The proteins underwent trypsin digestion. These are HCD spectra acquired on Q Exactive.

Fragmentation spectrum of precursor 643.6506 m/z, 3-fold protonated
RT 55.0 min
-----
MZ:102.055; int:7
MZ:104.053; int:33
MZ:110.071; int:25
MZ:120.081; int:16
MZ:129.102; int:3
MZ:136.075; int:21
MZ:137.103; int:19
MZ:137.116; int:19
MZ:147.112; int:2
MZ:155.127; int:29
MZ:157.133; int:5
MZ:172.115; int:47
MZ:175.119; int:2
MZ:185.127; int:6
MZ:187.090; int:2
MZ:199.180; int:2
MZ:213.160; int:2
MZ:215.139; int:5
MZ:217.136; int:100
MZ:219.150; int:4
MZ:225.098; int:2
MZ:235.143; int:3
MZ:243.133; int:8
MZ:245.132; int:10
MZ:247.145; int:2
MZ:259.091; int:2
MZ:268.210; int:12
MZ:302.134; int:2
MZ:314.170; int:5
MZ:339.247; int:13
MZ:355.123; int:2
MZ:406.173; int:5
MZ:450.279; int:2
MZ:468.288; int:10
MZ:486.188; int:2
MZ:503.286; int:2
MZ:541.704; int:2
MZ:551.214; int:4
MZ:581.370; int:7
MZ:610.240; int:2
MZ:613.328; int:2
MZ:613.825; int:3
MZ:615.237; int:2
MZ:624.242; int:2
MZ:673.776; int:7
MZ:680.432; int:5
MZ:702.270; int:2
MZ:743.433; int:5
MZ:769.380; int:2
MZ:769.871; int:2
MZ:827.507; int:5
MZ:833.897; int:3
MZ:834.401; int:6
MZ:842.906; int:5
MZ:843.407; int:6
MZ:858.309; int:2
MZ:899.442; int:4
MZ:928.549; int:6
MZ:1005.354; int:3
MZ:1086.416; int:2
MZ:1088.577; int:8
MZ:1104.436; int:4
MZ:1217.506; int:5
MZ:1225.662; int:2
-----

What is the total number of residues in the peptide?
Its length is 16 residues.

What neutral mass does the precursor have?
Using (m/z − 1.00728) × 3, the mass is 1927.930 Da.

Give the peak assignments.
155.127 → y1
268.210 → y2
339.247 → y3
468.288 → y4
581.370 → y5
680.432 → y6
827.507 → y7
928.549 → y8
1088.577 → y9
1225.662 → y10
613.328 → y10 2+
842.906 → y14 2+
899.442 → y15 2+
245.132 → b2
137.116 → y1-H2O
450.279 → y4-H2O
769.380 → y13-H2O 2+
769.871 → y13-NH3 2+
833.897 → y14-H2O 2+
834.401 → y14-NH3 2+
217.136 → a2
157.133 → internal AL-CO
185.127 → internal AL
213.160 → internal VI
215.139 → internal IE-CO
219.150 → internal FV-CO
225.098 → internal SH
243.133 → internal IE
247.145 → internal FV
259.091 → internal EE
314.170 → internal IEA
102.055 → imm(E)
104.053 → imm(M)
110.071 → imm(H)
120.081 → imm(F)
613.825 → y10 2+ M+1
843.407 → y14 2+ M+1

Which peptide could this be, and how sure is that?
{"MIEENSHC(cam)TFVIEALK(+8)": "99%"}

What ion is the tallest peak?
The ion observed at m/z 217.136 is a2. It represents the first 2 residues (MI), charge 1+, minus CO.

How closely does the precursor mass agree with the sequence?
m/z (calc) = 643.6494; error = +1.9 ppm.

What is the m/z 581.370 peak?
What appears at m/z 581.370 is y5, namely the last 5 residues (IEALK), charge 1+.

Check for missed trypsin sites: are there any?
No site was missed.